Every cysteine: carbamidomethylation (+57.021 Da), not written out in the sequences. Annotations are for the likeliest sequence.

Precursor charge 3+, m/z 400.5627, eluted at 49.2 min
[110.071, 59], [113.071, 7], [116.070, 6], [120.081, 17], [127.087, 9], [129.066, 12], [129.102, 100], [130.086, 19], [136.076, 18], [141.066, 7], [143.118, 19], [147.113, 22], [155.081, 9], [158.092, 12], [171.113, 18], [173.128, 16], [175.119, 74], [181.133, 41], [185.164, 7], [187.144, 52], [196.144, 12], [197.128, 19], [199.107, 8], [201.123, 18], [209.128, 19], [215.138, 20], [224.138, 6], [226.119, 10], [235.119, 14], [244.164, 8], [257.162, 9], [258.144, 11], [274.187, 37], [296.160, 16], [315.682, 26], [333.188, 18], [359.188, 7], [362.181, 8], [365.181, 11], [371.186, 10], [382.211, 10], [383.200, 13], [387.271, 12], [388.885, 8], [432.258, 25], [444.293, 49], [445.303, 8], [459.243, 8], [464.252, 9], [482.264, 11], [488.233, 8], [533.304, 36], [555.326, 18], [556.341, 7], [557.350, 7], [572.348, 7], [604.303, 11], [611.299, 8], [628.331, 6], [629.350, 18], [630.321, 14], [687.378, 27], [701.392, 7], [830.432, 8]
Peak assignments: 158.092 -> y1-NH3, 175.119 -> y1, 224.138 -> b2-H2O, 257.162 -> y2-NH3, 274.187 -> y2, 387.271 -> y3, 444.293 -> y4, 482.264 -> b4-NH3, 555.326 -> y5-NH3, 572.348 -> y5, 611.299 -> b5-NH3, 628.331 -> b5, 701.392 -> y6, 830.432 -> y7
ID: QLKEEQGLVR (0.99)
Molecular formula: C51H90N16O17 | Calculated mass: 1198.6670 Da | Error: -0.6 ppm | Matched intensity: 23% | Backbone bonds with an ion: 7 of 9 | From protein: rRNA-processing protein UTP23 homolog (Utp23, Q9CX11) | Protein's organism: Mus musculus | Order taken from the database: Q1-K3

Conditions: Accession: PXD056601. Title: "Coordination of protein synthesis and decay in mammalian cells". Sampled organism(s): Mus musculus. FASP digestion (TCEP reduction, iodoacetamide alkylation, trypsin/LysC), C18 StageTip desalting; nanoLC on 50 cm C18 column, 150 min gradient, Orbitrap Exploris 480, data-dependent HCD acquisition, label-free quantification. Protease for the digest: trypsin. Recorded with HCD fragmentation (instrument: Orbitrap Exploris 480).